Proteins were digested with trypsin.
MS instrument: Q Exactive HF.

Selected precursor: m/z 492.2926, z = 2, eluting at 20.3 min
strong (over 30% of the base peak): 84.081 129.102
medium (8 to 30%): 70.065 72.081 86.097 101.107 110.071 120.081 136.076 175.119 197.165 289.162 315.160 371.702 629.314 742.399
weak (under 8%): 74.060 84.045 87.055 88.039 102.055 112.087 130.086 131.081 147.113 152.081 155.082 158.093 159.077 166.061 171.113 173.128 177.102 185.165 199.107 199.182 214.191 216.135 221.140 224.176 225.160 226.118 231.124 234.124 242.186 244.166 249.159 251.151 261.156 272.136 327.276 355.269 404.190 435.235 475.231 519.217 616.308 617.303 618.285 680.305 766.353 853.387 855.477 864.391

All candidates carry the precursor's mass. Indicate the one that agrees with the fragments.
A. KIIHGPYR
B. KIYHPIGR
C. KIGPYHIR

A. b and y ions that find a matching peak: 9 for A, 5 for B and 5 for C.

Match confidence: 0.98
What each peak is: 70.065 (immonium P); 84.081 (immonium K-NH3); 86.097 (immonium L/I); 101.107 (a1); 110.071 (immonium H); 112.087 (immonium R-NH3); 136.076 (immonium Y); 158.093 (y1-NH3); 175.119 (y1); 214.191 (a2); 224.176 (b2-H2O); 225.160 (b2-NH3); 242.186 (b2); 315.160 (y5(2+)); 327.276 (a3); 355.269 (b3); 371.702 (y6(2+)); 435.235 (y3); 475.231 (y4-NH3); 629.314 (y5); 742.399 (y6); 855.477 (y7)